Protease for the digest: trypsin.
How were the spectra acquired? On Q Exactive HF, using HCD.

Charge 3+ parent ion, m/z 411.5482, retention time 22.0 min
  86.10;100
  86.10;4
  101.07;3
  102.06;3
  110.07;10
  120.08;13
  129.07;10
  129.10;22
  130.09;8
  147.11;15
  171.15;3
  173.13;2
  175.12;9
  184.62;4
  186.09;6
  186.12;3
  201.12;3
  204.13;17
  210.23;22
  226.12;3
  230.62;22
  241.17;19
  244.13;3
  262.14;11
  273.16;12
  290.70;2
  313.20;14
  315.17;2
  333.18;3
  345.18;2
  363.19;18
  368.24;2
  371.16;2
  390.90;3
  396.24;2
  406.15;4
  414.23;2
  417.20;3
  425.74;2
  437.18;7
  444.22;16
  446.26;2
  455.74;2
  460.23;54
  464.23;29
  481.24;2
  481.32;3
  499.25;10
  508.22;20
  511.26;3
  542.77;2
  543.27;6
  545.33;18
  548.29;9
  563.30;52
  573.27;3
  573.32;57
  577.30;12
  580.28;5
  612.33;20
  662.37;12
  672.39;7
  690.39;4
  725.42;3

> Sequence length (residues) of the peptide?
11 residues long.

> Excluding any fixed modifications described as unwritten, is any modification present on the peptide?
Yes, it bears oxidation on M9.

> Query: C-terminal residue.
R (arginine).

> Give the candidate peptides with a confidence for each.
KPTGDILAM(ox)DR [98%]

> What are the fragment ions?
86.10 [imm(L/I)], 508.22 [y4], 612.33 [b6], 444.22 [y4-CH4SO], 499.25 [b5], 175.12 [y1], 437.18 [y3], 725.42 [b7], 371.16 [internal PTGD], 481.24 [b5-H2O]
Likely also present: RVGM(ox)IVVTTDK (3+), giving 147.11 [y1], 262.14 [y2], 313.20 [b3], 363.19 [y3], 460.23 [b4], 464.23 [y4], 563.30 [y5], 573.32 [b5], 662.37 [y6], 672.39 [b6]